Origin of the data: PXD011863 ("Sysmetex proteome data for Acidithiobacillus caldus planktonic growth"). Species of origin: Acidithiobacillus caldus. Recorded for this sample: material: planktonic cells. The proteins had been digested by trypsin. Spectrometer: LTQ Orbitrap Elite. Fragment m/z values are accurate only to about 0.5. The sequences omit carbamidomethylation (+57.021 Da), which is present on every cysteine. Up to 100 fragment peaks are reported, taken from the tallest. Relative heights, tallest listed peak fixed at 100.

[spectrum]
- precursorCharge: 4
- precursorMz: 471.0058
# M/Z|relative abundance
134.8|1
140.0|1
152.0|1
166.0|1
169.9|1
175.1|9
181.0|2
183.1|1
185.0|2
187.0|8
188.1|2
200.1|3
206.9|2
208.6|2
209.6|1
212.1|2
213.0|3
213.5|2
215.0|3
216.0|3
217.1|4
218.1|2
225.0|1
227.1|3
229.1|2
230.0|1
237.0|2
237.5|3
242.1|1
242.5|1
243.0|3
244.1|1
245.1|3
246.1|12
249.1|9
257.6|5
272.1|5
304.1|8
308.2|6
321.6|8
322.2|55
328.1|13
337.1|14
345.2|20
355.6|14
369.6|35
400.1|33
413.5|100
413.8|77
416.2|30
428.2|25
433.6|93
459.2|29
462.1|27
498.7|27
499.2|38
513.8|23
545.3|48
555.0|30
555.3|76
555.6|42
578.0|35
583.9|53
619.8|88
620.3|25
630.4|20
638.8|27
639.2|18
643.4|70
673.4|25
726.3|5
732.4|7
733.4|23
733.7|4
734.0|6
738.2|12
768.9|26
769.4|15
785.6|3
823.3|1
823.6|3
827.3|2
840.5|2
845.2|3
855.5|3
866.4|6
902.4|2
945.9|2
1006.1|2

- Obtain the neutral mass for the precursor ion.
  1879.994 Da [(m/z − 1.00728) × 4].

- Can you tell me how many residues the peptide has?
  Its length is 16 residues.

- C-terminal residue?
  Arginine, written R.

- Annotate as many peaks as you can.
  y1+ 175.1, y2+ 246.1, y3+ 345.2, y4+ 416.2, y5+ 545.3, y6++ 321.6, y9++ 513.8, y11++ 619.8, y15+++ 583.9, b2+ 245.1, b4++ 257.6, b5+ 643.4, b7+ 855.5, b7++ 428.2, b12++ 733.4, b13++ 768.9, y2-NH3+ 229.1, y3-NH3+ 328.1, b2-H2O+ 227.1, a2+ 217.1, y11+++ or b10+++ 413.8

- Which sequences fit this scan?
  MLRLEPDLRDPEAVAR (prob. 99%)

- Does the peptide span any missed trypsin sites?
  The peptide has 2, after R3 and R9.

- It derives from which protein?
  Probable inorganic carbon transporter subunit DabA (dabA, A0A1E7YT73), residues 600 to 615.